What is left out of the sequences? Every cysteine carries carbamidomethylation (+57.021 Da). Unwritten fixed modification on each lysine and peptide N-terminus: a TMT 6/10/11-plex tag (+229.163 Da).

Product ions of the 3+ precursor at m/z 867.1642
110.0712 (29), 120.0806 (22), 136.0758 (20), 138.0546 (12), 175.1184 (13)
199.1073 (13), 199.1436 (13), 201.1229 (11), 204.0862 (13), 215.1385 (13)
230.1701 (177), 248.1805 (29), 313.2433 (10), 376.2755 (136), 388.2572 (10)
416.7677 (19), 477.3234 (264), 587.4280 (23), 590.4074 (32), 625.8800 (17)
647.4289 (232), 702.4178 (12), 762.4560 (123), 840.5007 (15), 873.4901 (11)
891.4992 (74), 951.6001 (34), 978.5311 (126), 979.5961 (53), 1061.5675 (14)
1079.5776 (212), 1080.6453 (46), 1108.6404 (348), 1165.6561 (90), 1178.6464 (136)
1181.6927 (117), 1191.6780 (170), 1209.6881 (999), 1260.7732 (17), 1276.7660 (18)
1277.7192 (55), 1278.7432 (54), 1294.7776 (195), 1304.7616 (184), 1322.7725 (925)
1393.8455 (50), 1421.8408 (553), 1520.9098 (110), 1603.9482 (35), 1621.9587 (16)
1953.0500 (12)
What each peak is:
| m/z | ion |
|---|---|
| 376.2755 | y1 |
| 477.3234 | y2 |
| 590.4074 | y3 |
| 647.4289 | y4 |
| 762.4560 | y5 |
| 891.4992 | y6 |
| 978.5311 | y7 |
| 1079.5776 | y8 |
| 1178.6464 | y9 |
| 1277.7192 | y10 |
| 587.4280 | b1 |
| 388.2572 | b3^2 |
| 416.7677 | b4^2 |
| 979.5961 | b5 |
| 1108.6404 | b6 |
| 1209.6881 | b7 |
| 1322.7725 | b8 |
| 1421.8408 | b9 |
| 1520.9098 | b10 |
| 1621.9587 | b11 |
| 1953.0500 | b14 |
| 873.4901 | y6-18 |
| 1061.5675 | y8-18 |
| 1191.6780 | b7-18 |
| 1304.7616 | b8-18 |
| 702.4178 | b9-18^2 |
| 1603.9482 | b11-18 |
| 951.6001 | a5 |
| 1080.6453 | a6 |
| 1181.6927 | a7 |
| 1294.7776 | a8 |
| 1393.8455 | a9 |
| 199.1436 | internal VV |
| 201.1229 | internal VT |
| 215.1385 | internal TL |
| 120.0806 | imm F |
| 230.1701 | cleaved tag |
Best hit: KSTGFETLVVTSEDGITK
Conf.: confident
Modifications: only the fixed ones
Molecular formula: C107[13C]12H198N23[15N]3O37
Calculated mass: 2598.4725 Da
Share of listed intensity explained: 94%
Cleavages seen: 16 of 17
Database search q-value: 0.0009
Protein match: Enoyl-CoA delta isomerase 2 (ECI2, O75521)
Organism: Homo sapiens
Observed mass: 2598.471 Da
Order not fixed by the main ion series: S2-T3

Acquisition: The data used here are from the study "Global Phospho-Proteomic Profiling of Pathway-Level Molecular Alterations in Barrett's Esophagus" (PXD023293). The biological source of the sample is Homo sapiens. Recorded for this sample: material: esophageal biopsy; multiplexed: Barrett's esophagus, paired adjacent normal and non-Barrett's control biopsies. Protein cleavage by trypsin. What were the spectra measured on? Q Exactive HF-X. Note that fragments of known charge are reported as if singly charged.